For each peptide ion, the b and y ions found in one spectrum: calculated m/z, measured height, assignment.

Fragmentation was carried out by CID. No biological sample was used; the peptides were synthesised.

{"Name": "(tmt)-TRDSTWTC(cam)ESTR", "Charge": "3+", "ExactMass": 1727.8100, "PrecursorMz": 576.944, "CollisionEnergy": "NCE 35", "MZ": [175.119,244.163,246.624,276.167,301.677,326.640,331.218,345.193,363.199,377.163,395.716,470.203,487.319,488.756,492.241,520.727,539.280,564.243,602.346,619.295,621.756,652.272,683.817,689.378,699.807,727.333,753.320,777.856,790.426,939.399,976.505,1040.447,1077.553,1127.479], "rel": [230,69,34,57,448,34,92,126,425,115,115,80,92,241,253,92,448,149,80,299,34,413,907,57,92,413,539,999,34,149,11,69,23,149], "label": ["y1","b2^2","y4^2","y2","b3^2","y5^2","b1","b4^2","y3","y6^2","b5^2","y7^2","b2","b6^2","y4","y8^2","b7^2","y9^2","b3","b8^2","y10^2","y5","b9^2","b4","y11^2","b10^2","y6","b11^2","b5","y7","b6","y8","b7","y9"]}

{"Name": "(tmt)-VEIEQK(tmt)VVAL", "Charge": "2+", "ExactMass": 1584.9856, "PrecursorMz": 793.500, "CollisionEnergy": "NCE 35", "MZ": [329.239,458.281,571.365,593.366,629.384,642.900,692.434,700.408,727.953,758.534,828.466,886.592,1015.635,1128.719,1257.762], "rel": [40,90,40,270,100,609,999,80,619,30,30,60,50,70,60], "label": ["b1","b2","b3","b6^2","y9^2","b7^2","b8^2","b4","b9^2","y5","b5","y6","y7","y8","y9"]}

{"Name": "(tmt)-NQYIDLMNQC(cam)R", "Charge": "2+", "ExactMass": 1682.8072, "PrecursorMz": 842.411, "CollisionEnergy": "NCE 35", "MZ": [344.213,472.272,577.251,606.779,635.335,670.808,708.292,748.419,821.376,863.446,936.403,976.530,1049.487,1107.571,1212.550,1221.614,1340.609,1349.672,1509.703], "rel": [70,110,60,40,160,20,130,230,999,829,230,190,120,90,90,40,50,30,40], "label": ["b1","b2","y4","y9^2","b3","y10^2","y5","b4","y6","b5","y7","b6","y8","b7","y9","b8","y10","b9","b10"]}

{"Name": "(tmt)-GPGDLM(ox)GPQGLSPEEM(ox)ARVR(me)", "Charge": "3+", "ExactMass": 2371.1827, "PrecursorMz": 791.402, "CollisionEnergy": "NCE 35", "MZ": [258.174,287.192,288.203,331.692,396.213,441.266,509.261,515.341,552.777,556.293,609.319,637.830,662.377,669.377,701.859,750.385,778.896,816.412,852.414,873.434,908.956,966.469,1017.515,1043.001,1043.506,1092.535,1098.545,1104.547,1155.567,1268.651,1274.652,1355.683,1581.778,1710.821], "rel": [20,40,20,60,90,20,40,10,50,919,10,40,10,130,20,230,100,130,30,130,999,10,60,30,160,160,50,30,20,50,10,40,20,20], "label": ["y4^2","b1","y2","y5^2","y6^2","b3","y8^2","y4","y9^2","b4","y10^2","y11^2","y5","b5","y12^2","y13^2","y14^2","b6","y15^2","b7","y16^2","y17^2","y8","b18^2","y19^2","b19^2","b9","y9","b10","b11","y11","b12","b14","b15"]}

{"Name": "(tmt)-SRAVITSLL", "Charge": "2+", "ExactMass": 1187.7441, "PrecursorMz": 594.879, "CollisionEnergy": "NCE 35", "MZ": [245.186,322.208,378.750,429.274,433.266,436.782,472.790,473.303,529.332,544.340,643.409,756.493,857.541,872.556,944.573,1057.657], "rel": [40,30,60,90,20,20,490,230,999,40,40,90,60,10,190,50], "label": ["y2","b4^2","b5^2","b6^2","y4","y8^2","b7^2","b2","b8^2","b3","b4","b5","b6","y8","b7","b8"]}

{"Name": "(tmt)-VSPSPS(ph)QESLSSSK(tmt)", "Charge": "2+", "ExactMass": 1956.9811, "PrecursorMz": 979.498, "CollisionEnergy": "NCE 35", "MZ": [329.239,376.276,416.271,463.308,483.769,513.323,547.798,550.340,600.355,631.297,637.372,679.824,697.408,723.340,750.456,771.866,815.382,837.488,864.407,966.531,992.465,1094.589,1121.508,1208.540,1261.587,1321.624,1358.640,1408.656,1445.672,1495.688,1542.725,1582.720,1629.757], "rel": [280,999,549,220,40,140,60,110,599,150,260,100,80,150,240,270,270,579,500,120,20,460,170,50,250,70,300,40,420,20,370,120,170], "label": ["b1","y1","b2","y2","y7^2","b3","y8^2","y3","b4","y9^2","y4","y10^2","b5","y11^2","y5","y12^2","y13^2","y6","b6","y7","b7","y8","b8","b9","y9","b10","y10","b11","y11","b12","y12","b13","y13"]}

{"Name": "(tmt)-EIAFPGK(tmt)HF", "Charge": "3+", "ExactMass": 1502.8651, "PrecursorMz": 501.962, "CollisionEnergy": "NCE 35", "MZ": [166.086,303.145,330.705,359.213,407.742,472.297,481.276,543.334,573.337,601.371,660.403,669.900,690.402,717.424,814.477,844.477], "rel": [10,120,30,60,999,110,90,350,30,539,30,60,579,70,90,20], "label": ["y1","y2","y3^2","b1","y5^2","b2","y6^2","b3","y8^2","b7^2","y3","b8^2","b4","y4","y5","b6"]}

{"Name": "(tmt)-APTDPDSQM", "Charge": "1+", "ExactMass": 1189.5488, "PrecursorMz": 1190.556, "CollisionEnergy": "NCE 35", "MZ": [499.308,577.229,614.335,692.256,826.414,890.356,913.446,1041.505], "rel": [20,70,999,20,340,270,30,100], "label": ["b3","y5","b4","y6","b6","y8","b7","b8"]}

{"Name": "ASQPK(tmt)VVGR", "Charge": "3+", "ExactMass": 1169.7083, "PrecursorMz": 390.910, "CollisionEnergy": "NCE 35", "MZ": [159.076,175.119,232.140,287.135,331.209,371.226,420.761,430.277,442.798,470.295,498.806,506.827], "rel": [10,50,50,40,70,80,90,30,999,60,40,80], "label": ["b2","y1","y2","b3","y3","b5^2","b6^2","y4","y6^2","b7^2","b8^2","y7^2"]}

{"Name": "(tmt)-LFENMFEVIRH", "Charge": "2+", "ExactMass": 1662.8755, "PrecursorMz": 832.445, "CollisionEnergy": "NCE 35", "MZ": [312.178,343.254,425.262,490.323,524.330,619.365,653.373,661.322,733.408,754.910,800.441,864.449,931.482,1011.517,1045.525,1140.560,1174.567,1239.628,1321.636,1352.712,1508.813], "rel": [30,200,40,140,180,270,60,10,210,999,260,260,80,150,330,509,140,320,380,230,180], "label": ["y2","b1","y3","b2","y4","b3","y5","y10^2","b4","b10^2","y6","b5","y7","b6","y8","b7","y9","b8","y10","b9","b10"]}

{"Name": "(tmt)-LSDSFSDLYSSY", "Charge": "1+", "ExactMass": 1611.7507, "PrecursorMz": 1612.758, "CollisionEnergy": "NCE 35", "MZ": [545.313,632.345,779.414,866.446,981.420,1094.557,1257.620,1344.652,1431.684], "rel": [220,60,100,70,999,490,599,220,170], "label": ["b3","b4","b5","b6","y8","b8","b9","b10","b11"]}

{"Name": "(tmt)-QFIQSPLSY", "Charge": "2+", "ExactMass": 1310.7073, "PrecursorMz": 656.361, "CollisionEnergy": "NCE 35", "MZ": [269.113,358.229,479.250,505.297,566.282,618.381,694.341,746.440,807.425,833.472,954.493,1043.609,1130.641], "rel": [70,10,220,30,999,90,50,220,20,350,10,140,10], "label": ["y2","b1","y4","b2","y5","b3","y6","b4","y7","b5","y8","b7","b8"]}

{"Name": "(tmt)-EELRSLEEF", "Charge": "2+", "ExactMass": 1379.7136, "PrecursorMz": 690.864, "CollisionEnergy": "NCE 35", "MZ": [359.213,379.224,422.740,479.282,488.255,543.803,601.339,608.325,624.288,757.441,893.473,957.557,1022.515,1086.599], "rel": [83,83,55,83,222,527,83,999,55,28,250,28,83,28], "label": ["b1","b4^2","b5^2","b6^2","b2","b7^2","b3","b8^2","y5","b4","y7","b6","y8","b7"]}